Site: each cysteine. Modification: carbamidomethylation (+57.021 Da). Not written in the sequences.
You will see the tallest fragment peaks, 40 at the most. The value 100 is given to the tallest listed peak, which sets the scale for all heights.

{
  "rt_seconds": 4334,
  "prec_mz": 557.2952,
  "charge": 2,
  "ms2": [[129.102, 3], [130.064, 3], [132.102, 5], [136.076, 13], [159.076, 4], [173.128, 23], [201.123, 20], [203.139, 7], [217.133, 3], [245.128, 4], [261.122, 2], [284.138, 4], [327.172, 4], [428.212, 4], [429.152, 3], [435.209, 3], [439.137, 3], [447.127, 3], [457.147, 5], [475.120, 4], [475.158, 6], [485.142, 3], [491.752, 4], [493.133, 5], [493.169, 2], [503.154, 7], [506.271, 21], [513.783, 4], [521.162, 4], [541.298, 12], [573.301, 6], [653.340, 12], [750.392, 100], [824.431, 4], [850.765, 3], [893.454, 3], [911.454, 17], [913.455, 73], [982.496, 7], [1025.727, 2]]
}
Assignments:
132.102 y1
203.139 y2
573.301 y5
513.783 y9++
428.212 b4
541.298 b5
824.431 b7
911.454 b8
982.496 b9
491.752 b9++
893.454 b8-H2O
Best candidate: SPDKIPWSAL
How sure: highly likely, 90%
Alternatives: LSYELAFSAL, less likely, 5%
Mods: none | Chemical formula: C52H80N12O15 | Monoisotopic mass: 1112.5866 Da | Matched intensity: 18%

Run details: Biological source: Homo sapiens. Recorded for this sample: strain: Jurkat; material: cells; health: T-cell acute lymphoblastic leukemia; treatment: lysis with sodium deoxycholate; dose: 0.25% (w/v); extract: HLA class I immunoprecipitation (W6/32); fraction: pooled odd fractions. Protease digestion: not performed. The measurements were made on Orbitrap Fusion Lumos.